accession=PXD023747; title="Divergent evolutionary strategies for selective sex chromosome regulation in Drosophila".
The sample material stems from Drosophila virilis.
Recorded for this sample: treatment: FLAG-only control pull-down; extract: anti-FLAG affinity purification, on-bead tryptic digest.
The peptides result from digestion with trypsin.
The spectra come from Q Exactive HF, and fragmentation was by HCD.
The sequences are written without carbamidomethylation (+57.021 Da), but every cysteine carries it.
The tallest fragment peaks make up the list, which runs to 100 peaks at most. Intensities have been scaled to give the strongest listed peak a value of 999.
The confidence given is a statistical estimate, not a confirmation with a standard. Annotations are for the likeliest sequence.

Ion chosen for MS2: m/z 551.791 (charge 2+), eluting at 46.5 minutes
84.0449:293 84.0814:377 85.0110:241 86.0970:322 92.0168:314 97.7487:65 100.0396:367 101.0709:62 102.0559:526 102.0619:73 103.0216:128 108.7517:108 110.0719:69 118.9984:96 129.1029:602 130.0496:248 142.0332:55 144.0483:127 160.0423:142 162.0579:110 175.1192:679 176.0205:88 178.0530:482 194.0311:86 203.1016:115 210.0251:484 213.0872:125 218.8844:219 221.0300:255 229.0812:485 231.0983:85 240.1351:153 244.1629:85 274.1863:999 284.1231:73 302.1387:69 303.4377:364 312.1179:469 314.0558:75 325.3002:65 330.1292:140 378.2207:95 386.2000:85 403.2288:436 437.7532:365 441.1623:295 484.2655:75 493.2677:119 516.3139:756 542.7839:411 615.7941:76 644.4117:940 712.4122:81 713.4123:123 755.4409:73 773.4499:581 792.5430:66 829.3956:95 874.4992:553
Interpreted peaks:
84.04 → imm. E-H2O
84.08 → imm. K-NH3
86.10 → imm. L/I
100.04 → b1+
102.06 → imm. E
175.12 → y1+
203.10 → int. ET-CO
213.09 → int. ET-H2O
229.08 → b2+
231.10 → int. ET
274.19 → y2+
302.14 → a3+
312.12 → b3-H2O+
330.13 → b3+
378.22 → y6-H2O++
386.20 → y3-NH3+
403.23 → y3+
437.75 → y7++
441.16 → b4-H2O+
493.27 → y8-H2O++
516.31 → y4+
542.78 → p-H2O++
644.41 → y5+
755.44 → y6-H2O+
773.45 → y6+
829.40 → b7+
874.50 → y7+
Sequence: (+42.01)-GETEKIEVR (0.99)
Modified residues: acetylation on the N-terminus; Organism: Drosophila virilis; Neutral mass: 1101.567 Da; Residues the ladder does not order: none